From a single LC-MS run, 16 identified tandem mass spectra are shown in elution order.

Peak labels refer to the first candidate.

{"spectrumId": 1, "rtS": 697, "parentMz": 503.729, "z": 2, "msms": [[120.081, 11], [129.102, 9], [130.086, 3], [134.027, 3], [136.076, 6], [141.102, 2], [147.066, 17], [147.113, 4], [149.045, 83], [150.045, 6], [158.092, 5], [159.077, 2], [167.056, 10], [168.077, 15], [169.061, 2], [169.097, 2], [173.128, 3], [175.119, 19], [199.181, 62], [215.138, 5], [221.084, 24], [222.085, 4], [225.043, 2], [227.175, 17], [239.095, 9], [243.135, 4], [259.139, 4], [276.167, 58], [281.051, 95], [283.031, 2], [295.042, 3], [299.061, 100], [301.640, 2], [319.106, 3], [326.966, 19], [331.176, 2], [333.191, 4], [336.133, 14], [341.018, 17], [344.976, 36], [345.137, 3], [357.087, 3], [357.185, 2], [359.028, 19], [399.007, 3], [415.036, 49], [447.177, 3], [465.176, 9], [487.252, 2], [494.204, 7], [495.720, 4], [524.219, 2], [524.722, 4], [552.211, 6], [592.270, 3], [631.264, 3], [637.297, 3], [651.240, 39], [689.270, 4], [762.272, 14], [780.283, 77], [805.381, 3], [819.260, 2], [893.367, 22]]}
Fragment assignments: 158.092 is y1-NH3, 175.119 is y1, 199.181 is a2, 227.175 is b2, 319.106 is y2-NH3, 336.133 is y2, 465.176 is y3, 651.240 is y5, 762.272 is y6-H2O, 780.283 is y6, 893.367 is y7
Proposed sequence: LLEGEEC[+58.0055]R
Conf.: good, 90%
Could also be: none

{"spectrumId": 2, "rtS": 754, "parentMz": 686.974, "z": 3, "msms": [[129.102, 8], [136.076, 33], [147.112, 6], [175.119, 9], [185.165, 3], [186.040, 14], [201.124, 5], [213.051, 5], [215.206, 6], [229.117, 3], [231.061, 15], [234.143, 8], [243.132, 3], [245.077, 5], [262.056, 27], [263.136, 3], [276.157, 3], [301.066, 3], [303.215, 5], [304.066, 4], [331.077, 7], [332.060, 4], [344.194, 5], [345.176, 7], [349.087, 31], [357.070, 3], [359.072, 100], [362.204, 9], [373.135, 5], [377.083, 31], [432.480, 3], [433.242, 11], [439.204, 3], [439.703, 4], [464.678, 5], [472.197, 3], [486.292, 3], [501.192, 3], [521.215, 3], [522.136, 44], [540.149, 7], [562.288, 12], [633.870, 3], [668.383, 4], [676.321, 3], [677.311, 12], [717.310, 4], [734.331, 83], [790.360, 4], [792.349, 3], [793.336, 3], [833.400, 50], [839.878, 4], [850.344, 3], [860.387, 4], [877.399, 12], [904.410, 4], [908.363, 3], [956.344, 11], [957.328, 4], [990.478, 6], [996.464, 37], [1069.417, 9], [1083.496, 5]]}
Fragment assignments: 129.102 is y1-H2O, 147.112 is y1, 303.215 is y2, 439.204 is y7^2, 439.703 is y7^2 iso1, 676.321 is y5, 790.360 is y6, 860.387 is y7-NH3, 877.399 is y7, 956.344 is b8, 990.478 is y8, 1069.417 is b9
Proposed sequence: C[+58.0055]GQEEHDVLLSNEEDRK
Conf.: good, 90%
Could also be: none

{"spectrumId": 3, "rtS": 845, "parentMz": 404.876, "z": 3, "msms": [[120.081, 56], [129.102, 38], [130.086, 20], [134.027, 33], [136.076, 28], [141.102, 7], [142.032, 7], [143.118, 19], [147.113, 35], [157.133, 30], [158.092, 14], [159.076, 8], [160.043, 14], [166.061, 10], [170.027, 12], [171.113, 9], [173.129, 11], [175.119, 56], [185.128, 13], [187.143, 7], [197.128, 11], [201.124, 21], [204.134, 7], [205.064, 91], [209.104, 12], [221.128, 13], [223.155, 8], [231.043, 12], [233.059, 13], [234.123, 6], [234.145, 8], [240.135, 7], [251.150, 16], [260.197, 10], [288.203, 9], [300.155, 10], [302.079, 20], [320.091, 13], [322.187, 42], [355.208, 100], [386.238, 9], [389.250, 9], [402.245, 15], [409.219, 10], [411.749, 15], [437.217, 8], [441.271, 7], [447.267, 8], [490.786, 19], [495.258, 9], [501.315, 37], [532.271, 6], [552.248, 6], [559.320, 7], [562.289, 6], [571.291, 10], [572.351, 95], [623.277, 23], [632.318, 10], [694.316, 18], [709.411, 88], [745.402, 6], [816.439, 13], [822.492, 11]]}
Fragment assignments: 143.118 is internal AV-CO, 157.133 is internal AI-CO, 158.092 is y1-NH3, 159.076 is internal SA, 171.113 is internal AV, 175.119 is y1, 185.128 is internal AI, 205.064 is a2, 209.104 is internal HA, 223.155 is internal IH-CO, 233.059 is b2, 251.150 is internal IH, 288.203 is y2, 302.079 is b3-H2O, 320.091 is b3, 322.187 is internal AIH, 355.208 is y6^2, 402.245 is y3, 409.219 is internal SAIH, 411.749 is y7^2, 447.267 is y8^2, 490.786 is y9^2, 501.315 is y4, 562.289 is y10-H2O^2, 571.291 is y10^2, 572.351 is y5, 709.411 is y6, 822.492 is y7
Proposed sequence: AC[+58.0055]SAIHAVNLR
Conf.: good, 90%
Could also be: none

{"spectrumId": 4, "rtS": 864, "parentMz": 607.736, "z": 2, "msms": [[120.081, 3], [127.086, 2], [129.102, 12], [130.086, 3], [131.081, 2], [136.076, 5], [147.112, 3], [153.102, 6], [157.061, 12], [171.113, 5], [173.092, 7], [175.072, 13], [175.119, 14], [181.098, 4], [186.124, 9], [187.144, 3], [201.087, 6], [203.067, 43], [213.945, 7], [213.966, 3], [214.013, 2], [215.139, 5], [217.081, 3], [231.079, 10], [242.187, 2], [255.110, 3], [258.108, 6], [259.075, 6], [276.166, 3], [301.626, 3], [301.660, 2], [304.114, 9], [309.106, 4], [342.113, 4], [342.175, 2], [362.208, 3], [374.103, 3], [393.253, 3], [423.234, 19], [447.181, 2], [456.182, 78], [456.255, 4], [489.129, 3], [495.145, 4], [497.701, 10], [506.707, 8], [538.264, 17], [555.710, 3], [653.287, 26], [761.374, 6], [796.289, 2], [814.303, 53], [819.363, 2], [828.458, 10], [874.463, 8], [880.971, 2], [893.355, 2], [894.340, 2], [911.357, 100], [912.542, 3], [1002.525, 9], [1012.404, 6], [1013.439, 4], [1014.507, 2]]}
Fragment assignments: 120.081 is imm F, 175.072 is a2, 175.119 is y1, 203.067 is b2, 217.081 is internal DT, 231.079 is internal PC[+58.0055]-CO, 259.075 is internal PC[+58.0055], 276.166 is y2, 304.114 is b3, 374.103 is internal PC[+58.0055]D, 423.234 is y3, 447.181 is y7-H2O^2, 456.182 is y7^2, 489.129 is internal PC[+58.0055]DD, 497.701 is y8-H2O^2, 506.707 is y8^2, 538.264 is y4, 555.710 is y9-NH3^2, 653.287 is y5, 796.289 is y6-H2O, 814.303 is y6, 893.355 is y7-H2O, 911.357 is y7, 1012.404 is y8
Proposed sequence: SDTPC[+58.0055]DDFTR
Conf.: good, 90%
Could also be: none

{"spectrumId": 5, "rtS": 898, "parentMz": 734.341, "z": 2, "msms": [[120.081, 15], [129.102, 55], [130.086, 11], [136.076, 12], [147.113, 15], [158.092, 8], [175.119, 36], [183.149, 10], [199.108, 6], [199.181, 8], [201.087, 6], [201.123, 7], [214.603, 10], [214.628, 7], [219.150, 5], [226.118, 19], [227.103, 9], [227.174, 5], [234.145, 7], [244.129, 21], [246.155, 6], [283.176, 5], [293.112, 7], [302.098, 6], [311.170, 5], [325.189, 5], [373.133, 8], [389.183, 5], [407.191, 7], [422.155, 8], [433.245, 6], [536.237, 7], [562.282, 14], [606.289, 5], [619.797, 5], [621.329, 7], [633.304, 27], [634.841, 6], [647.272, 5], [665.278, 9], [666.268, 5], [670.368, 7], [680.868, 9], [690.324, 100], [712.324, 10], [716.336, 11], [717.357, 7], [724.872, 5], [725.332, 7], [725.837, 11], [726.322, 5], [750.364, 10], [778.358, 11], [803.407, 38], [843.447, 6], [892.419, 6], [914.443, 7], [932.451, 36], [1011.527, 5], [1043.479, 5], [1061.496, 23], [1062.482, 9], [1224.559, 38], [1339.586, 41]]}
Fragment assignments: 136.076 is imm Y, 158.092 is y1-NH3, 175.119 is y1, 201.123 is internal SI, 226.118 is b2-H2O, 227.103 is b2-NH3, 244.129 is b2, 293.112 is internal YE, 389.183 is b3-H2O, 407.191 is b3, 422.155 is internal YEE, 536.237 is b4, 633.304 is y5, 647.272 is b5-H2O, 665.278 is b5, 690.324 is y6, 725.332 is precursor-H2O^2, 725.837 is precursor-NH3^2, 750.364 is a6, 778.358 is b6, 803.407 is y7, 1043.479 is y9-H2O, 1061.496 is y9, 1224.559 is y10, 1339.586 is y11
Proposed sequence: KDYEEIGPSIC[+58.0055]R
Conf.: good, 90%
Could also be: none

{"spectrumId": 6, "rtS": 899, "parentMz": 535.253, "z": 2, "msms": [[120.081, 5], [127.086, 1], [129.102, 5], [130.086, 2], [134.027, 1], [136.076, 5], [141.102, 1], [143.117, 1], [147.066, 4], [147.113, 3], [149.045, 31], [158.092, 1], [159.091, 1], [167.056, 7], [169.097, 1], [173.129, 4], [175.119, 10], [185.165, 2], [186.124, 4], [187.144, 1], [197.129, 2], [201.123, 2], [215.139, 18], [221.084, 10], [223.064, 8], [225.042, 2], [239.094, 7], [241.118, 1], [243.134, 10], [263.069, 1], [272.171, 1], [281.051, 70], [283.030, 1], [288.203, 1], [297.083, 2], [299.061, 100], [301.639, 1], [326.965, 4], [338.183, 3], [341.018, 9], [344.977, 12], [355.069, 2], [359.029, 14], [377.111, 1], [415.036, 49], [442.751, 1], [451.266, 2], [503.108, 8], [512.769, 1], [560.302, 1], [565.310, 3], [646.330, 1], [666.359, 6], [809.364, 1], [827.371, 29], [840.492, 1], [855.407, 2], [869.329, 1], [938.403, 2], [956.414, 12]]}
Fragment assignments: 136.076 is imm Y, 158.092 is y1-NH3, 175.119 is y1, 215.139 is a2, 243.134 is b2, 338.183 is y2, 377.111 is internal C[+58.0055]TN, 451.266 is y3, 565.310 is y4, 666.359 is y5, 809.364 is y6-H2O, 827.371 is y6, 938.403 is y7-H2O, 956.414 is y7
Proposed sequence: LEC[+58.0055]TNLYR
Conf.: good, 90%
Could also be: none

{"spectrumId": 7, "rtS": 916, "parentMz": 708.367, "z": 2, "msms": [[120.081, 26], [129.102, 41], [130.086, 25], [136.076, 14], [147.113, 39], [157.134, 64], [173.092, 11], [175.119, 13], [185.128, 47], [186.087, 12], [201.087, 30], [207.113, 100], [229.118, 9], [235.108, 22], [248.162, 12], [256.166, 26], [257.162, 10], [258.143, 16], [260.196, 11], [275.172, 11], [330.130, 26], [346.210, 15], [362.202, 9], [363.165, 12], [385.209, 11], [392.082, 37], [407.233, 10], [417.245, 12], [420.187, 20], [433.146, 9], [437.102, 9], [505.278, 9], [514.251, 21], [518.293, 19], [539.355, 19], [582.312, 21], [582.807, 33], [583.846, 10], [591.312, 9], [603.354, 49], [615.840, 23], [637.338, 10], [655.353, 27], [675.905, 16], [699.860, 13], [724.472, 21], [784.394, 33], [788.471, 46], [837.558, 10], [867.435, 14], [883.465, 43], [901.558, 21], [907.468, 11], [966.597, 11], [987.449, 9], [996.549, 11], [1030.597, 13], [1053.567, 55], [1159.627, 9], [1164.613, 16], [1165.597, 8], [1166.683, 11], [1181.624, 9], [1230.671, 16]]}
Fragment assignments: 120.081 is imm F, 129.102 is y1-H2O, 130.086 is y1-NH3, 147.113 is y1, 173.092 is internal TA, 186.087 is internal QG, 207.113 is a2, 229.118 is internal VE, 235.108 is b2, 257.162 is y2-H2O, 258.143 is y2-NH3, 275.172 is y2, 346.210 is y3, 363.165 is b3, 417.245 is y4, 420.187 is b4, 518.293 is y5, 582.312 is y11-H2O^2, 582.807 is y11-NH3^2, 591.312 is y11^2, 637.338 is y6-H2O, 655.353 is y6, 699.860 is precursor-NH3^2, 784.394 is y7, 883.465 is y8, 996.549 is y9, 1053.567 is y10, 1164.613 is y11-NH3, 1181.624 is y11
Proposed sequence: SFQGLVEHTAAQK
Conf.: firm, 99%
Could also be: none

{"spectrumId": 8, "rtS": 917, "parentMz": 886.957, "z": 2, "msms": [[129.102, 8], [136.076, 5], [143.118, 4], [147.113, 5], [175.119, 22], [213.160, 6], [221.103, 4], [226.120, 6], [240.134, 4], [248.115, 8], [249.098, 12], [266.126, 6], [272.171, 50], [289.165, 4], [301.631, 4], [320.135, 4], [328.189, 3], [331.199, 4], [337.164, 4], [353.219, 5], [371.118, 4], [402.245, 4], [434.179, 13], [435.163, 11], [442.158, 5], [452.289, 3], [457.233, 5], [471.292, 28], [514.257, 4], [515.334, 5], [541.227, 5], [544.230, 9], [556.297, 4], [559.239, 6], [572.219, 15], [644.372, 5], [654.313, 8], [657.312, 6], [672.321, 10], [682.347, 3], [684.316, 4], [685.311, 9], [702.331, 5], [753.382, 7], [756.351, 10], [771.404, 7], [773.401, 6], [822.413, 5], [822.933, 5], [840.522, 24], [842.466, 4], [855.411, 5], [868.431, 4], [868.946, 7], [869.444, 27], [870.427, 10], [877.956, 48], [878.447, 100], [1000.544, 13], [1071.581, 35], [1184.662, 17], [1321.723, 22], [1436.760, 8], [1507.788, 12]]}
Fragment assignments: 175.119 is y1, 248.115 is b2-H2O, 249.098 is b2-NH3, 266.126 is b2, 289.165 is y2, 320.135 is b3-NH3, 337.164 is b3, 402.245 is y3, 434.179 is b4-H2O, 435.163 is b4-NH3, 515.334 is y4, 572.219 is b5-NH3, 644.372 is y5, 684.316 is b6-H2O, 685.311 is b6-NH3, 702.331 is b6, 756.351 is b7-NH3, 822.933 is y14^2, 868.431 is b8-H2O, 869.444 is y7-H2O, 870.427 is y7-NH3, 877.956 is precursor-H2O^2, 878.447 is precursor-NH3^2, 1000.544 is y8, 1071.581 is y9, 1184.662 is y10, 1321.723 is y11, 1436.760 is y12, 1507.788 is y13
Proposed sequence: QHADHLALNEEIINR
Conf.: firm, 99%
Could also be: none

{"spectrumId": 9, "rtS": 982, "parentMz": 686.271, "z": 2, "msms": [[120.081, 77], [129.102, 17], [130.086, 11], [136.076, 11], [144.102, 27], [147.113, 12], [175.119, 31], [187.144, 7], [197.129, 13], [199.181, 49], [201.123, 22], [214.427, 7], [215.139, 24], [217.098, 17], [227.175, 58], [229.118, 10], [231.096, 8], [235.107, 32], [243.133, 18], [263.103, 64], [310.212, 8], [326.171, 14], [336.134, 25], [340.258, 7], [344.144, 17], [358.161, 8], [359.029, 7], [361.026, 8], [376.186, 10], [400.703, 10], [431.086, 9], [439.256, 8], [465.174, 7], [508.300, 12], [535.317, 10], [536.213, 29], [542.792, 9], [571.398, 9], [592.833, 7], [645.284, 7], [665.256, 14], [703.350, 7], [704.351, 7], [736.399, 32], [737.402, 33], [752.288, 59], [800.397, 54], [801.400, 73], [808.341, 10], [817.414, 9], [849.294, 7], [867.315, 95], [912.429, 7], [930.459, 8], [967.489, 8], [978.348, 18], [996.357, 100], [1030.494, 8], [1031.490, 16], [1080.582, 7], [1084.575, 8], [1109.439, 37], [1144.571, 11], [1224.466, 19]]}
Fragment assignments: 120.081 is imm F, 175.119 is y1, 201.123 is internal DI-CO, 215.139 is internal IE-CO, 229.118 is internal DI, 235.107 is a2, 243.133 is internal IE, 263.103 is b2, 336.134 is y2, 358.161 is internal DIE, 376.186 is b3, 465.174 is y3, 536.213 is y4, 665.256 is y5, 752.288 is y6, 867.315 is y7, 978.348 is y8-H2O, 996.357 is y8, 1109.439 is y9, 1224.466 is y10
Proposed sequence: FDIEDSEAEC[+58.0055]R
Conf.: good, 90%
Could also be: none

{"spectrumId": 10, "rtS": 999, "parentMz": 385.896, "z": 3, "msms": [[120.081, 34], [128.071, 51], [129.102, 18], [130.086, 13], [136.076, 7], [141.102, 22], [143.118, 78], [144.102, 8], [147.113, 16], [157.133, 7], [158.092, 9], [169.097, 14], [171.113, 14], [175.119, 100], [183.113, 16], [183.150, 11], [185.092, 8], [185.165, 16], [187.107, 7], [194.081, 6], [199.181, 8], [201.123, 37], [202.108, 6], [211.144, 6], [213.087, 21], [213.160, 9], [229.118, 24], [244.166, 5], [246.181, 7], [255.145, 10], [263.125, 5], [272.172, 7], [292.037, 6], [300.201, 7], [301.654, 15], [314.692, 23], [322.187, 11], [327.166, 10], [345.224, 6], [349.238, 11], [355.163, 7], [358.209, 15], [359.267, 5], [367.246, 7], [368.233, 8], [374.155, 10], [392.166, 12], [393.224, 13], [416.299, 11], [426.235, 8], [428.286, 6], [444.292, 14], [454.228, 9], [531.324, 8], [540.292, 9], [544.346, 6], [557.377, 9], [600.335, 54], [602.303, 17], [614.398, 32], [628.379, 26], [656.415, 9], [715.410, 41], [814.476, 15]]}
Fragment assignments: 158.092 is y1-NH3, 175.119 is y1, 201.123 is a2, 229.118 is b2, 314.692 is y5^2, 358.209 is y6^2, 416.299 is y3, 531.324 is y4, 628.379 is y5, 715.410 is y6, 814.476 is y7
Proposed sequence: LDLVSPDLKR
Conf.: firm, 99%
Could also be: none

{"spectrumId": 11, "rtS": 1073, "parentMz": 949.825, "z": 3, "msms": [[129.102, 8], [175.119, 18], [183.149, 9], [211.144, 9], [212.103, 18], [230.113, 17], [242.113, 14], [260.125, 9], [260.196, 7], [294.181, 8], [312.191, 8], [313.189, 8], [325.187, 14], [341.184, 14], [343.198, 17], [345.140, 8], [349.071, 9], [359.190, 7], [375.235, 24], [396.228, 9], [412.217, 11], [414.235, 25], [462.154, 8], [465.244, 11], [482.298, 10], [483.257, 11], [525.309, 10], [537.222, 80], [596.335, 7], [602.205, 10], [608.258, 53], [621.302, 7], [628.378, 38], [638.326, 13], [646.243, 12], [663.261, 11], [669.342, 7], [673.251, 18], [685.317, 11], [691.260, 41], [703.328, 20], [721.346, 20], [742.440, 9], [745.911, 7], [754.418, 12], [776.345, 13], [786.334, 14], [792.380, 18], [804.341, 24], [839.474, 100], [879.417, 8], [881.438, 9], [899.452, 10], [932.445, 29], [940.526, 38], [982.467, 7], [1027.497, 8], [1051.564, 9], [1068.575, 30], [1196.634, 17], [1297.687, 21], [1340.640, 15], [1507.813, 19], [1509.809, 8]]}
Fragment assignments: 175.119 is y1, 183.149 is internal PL-CO, 211.144 is internal PL, 212.103 is internal PN, 230.113 is internal TQ, 242.113 is b3-H2O, 260.125 is b3, 294.181 is internal PLT-H2O, 312.191 is internal PLT, 325.187 is internal PVQ, 341.184 is b4-H2O, 343.198 is internal LTQ, 345.140 is internal TQD, 359.190 is b4, 375.235 is y3, 396.228 is internal PVQA, 465.244 is internal PNPGV, 628.378 is y6, 638.326 is internal PVQANQ, 685.317 is b7-H2O, 703.328 is b7, 745.911 is y14-NH3^2, 754.418 is y14^2, 839.474 is y8, 881.438 is b9-H2O, 899.452 is b9, 940.526 is y9, 1027.497 is b10, 1051.564 is y10-NH3, 1068.575 is y10, 1196.634 is y11, 1297.687 is y12, 1340.640 is b13, 1507.813 is y14
Proposed sequence: TGTVTQDPVQANQPLTQQTPNPGVSLR
Conf.: firm, 99%
Could also be: none

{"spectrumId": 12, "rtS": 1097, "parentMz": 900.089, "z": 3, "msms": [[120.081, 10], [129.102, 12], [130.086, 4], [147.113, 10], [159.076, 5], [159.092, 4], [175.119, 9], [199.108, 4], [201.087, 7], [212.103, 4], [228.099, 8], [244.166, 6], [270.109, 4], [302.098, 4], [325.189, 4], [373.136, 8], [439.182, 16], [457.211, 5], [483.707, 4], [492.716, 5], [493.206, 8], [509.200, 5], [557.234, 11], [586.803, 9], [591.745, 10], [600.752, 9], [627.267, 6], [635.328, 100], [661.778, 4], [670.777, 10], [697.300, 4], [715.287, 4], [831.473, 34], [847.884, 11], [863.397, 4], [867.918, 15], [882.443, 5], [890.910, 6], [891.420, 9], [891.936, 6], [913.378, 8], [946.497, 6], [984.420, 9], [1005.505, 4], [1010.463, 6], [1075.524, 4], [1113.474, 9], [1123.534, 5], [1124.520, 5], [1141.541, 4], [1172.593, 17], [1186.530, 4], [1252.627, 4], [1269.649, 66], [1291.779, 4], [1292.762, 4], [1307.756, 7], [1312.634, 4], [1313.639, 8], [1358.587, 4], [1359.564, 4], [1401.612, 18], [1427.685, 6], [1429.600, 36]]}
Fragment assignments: 120.081 is imm F, 129.102 is y1-H2O, 130.086 is y1-NH3, 147.113 is y1, 159.076 is internal SA, 199.108 is internal PT, 201.087 is internal AE, 212.103 is internal PN, 439.182 is internal PPED, 457.211 is b5, 483.707 is b10-H2O^2, 492.716 is b10^2, 557.234 is b11^2, 586.803 is y10^2, 591.745 is b12-H2O^2, 600.752 is b12^2, 627.267 is b13-H2O^2, 635.328 is y11^2, 670.777 is b14-H2O^2, 715.287 is b7, 831.473 is y7, 913.378 is b9, 946.497 is y8, 984.420 is b10, 1113.474 is b11, 1172.593 is y10, 1252.627 is y11-NH3, 1269.649 is y11, 1401.612 is a15, 1429.600 is b15
Proposed sequence: AGDGRPC[+58.0055]PTAESASAPPEDPNVNFLK
Conf.: good, 90%
Could also be: none

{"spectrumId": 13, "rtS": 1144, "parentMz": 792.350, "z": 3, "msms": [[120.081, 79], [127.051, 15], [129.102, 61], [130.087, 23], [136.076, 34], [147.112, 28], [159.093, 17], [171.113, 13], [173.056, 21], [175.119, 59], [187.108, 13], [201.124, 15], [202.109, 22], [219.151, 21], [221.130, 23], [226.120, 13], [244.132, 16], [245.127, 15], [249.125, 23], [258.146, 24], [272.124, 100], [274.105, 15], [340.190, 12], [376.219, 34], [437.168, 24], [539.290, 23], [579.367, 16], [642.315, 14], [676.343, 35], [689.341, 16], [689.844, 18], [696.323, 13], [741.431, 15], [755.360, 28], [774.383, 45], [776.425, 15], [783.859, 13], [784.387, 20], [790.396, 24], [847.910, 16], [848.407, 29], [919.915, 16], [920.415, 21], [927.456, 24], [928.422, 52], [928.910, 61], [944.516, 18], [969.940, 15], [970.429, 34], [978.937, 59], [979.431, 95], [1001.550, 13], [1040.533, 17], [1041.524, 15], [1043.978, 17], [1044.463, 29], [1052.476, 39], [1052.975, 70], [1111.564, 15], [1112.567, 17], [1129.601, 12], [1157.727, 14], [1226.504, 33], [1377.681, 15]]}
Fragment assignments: 120.081 is imm F, 129.102 is y1-H2O, 130.087 is y1-NH3, 136.076 is imm Y, 147.112 is y1, 173.056 is b2, 187.108 is internal SV, 221.130 is internal FT-CO, 244.132 is a3, 249.125 is internal FT, 258.146 is y2-NH3, 272.124 is b3, 376.219 is y3, 539.290 is y4, 676.343 is y5, 689.341 is y11^2, 689.844 is y11^2 iso1, 790.396 is y6, 847.910 is y14^2, 848.407 is y14^2 iso1, 919.915 is y15-NH3^2, 920.415 is y15-NH3^2 iso1, 927.456 is y7, 928.422 is y15^2, 969.940 is y16-H2O^2, 970.429 is y16-NH3^2, 978.937 is y16^2, 979.431 is y16^2 iso1, 1040.533 is y8, 1043.978 is y17-NH3^2, 1052.476 is y17^2, 1052.975 is y17^2 iso1, 1111.564 is y9, 1112.567 is y9 iso1, 1377.681 is y11
Proposed sequence: GDVFTC[+58.0055]SVMHEALHNHYTQK
Conf.: good, 90%
Could also be: none

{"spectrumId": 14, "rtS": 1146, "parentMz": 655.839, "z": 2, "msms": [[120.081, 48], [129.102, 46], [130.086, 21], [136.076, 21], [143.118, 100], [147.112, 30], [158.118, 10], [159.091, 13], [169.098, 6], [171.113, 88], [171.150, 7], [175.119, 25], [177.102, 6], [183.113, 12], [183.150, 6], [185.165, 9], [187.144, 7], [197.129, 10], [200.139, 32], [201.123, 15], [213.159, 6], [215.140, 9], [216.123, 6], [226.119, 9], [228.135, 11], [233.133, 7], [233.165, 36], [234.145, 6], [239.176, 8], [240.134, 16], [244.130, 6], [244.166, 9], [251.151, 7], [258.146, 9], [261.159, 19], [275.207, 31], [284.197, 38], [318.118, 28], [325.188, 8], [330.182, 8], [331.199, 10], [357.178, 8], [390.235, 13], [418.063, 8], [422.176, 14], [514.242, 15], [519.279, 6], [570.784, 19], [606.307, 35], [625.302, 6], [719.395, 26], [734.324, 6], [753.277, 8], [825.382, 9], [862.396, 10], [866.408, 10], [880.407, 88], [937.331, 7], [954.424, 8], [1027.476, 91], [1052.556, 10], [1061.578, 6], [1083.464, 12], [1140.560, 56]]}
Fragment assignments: 120.081 is imm F, 129.102 is y1-H2O, 130.086 is y1-NH3, 143.118 is a2, 147.112 is y1, 171.113 is b2, 183.113 is internal LS-H2O, 185.165 is internal VL-CO, 201.123 is internal LS, 213.159 is internal VL, 233.165 is internal LF-CO, 244.130 is internal DK, 261.159 is internal LF, 275.207 is y2, 284.197 is b3, 390.235 is y3, 422.176 is internal LFC[+58.0055], 514.242 is y8^2, 519.279 is y4, 570.784 is y9^2, 606.307 is y5, 719.395 is y6, 862.396 is y7-H2O, 880.407 is y7, 1027.476 is y8, 1140.560 is y9
Proposed sequence: AVLFC[+58.0055]LSEDKK
Conf.: good, 90%
Could also be: none

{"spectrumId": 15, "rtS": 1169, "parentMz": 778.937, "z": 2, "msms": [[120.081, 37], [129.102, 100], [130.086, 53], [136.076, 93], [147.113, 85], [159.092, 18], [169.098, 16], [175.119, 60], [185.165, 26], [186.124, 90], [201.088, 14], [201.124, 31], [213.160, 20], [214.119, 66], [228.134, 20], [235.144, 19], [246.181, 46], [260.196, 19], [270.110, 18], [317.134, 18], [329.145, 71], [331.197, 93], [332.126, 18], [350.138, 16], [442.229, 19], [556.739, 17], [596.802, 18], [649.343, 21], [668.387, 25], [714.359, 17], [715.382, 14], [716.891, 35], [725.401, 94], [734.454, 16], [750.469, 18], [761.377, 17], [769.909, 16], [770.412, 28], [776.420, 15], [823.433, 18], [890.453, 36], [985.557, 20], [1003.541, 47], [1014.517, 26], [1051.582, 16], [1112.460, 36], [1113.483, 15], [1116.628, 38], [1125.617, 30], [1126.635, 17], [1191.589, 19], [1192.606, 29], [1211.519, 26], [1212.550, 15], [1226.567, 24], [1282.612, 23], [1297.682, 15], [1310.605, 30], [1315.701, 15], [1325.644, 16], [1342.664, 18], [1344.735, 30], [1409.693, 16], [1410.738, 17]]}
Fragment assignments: 129.102 is y1-H2O, 130.086 is y1-NH3, 147.113 is y1, 260.196 is y2, 649.343 is b11^2, 770.412 is b7, 1297.682 is b11, 1315.701 is y11, 1410.738 is b12
Proposed sequence: KLNDALDRLEELK
Conf.: good, 90%
Could also be: none

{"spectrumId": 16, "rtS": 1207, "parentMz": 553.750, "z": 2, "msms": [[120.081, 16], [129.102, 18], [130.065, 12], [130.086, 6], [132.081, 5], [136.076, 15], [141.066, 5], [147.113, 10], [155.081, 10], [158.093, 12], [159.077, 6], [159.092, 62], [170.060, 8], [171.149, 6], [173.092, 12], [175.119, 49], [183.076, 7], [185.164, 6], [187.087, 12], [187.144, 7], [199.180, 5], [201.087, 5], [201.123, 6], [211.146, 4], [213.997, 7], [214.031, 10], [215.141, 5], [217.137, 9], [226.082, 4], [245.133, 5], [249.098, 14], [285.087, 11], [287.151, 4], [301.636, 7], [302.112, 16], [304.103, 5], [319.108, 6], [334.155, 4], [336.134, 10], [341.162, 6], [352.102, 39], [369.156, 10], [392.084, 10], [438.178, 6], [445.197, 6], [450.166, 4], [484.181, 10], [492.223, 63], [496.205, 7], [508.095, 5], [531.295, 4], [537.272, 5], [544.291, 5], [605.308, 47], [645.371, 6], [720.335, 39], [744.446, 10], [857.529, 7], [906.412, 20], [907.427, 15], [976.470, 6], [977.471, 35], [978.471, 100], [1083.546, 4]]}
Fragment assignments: 158.093 is y1-NH3, 159.092 is imm W, 173.092 is a2, 175.119 is y1, 183.076 is b2-H2O, 201.087 is b2, 302.112 is internal WD, 319.108 is y2-NH3, 336.134 is y2, 369.156 is b3-H2O, 445.197 is y7-NH3^2, 484.181 is b4-H2O, 492.223 is y4, 605.308 is y5, 720.335 is y6, 906.412 is y7
Proposed sequence: EAWDLGVC[+58.0055]R
Conf.: good, 90%
Could also be: none

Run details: organism=Mus musculus. Immunoprecipitation-mass spectrometry with an anti-ASC antibody was used to find proteins that interact with ASC during NLRP3 inflammasome stimulation. Wild-type and Asc knockout mouse bone marrow-derived macrophages were stimulated with LPS and ATP. The knockout IP serves as the background control. The sample: material: bone marrow-derived macrophages; genotype: Asc knockout; treatment: LPS plus ATP; dose: LPS 500 ng/mL, ATP 5 mM; extract: anti-ASC immunoprecipitation. Digestion enzyme: trypsin. Instrument used: Q Exactive HF. Fragmentation used: HCD.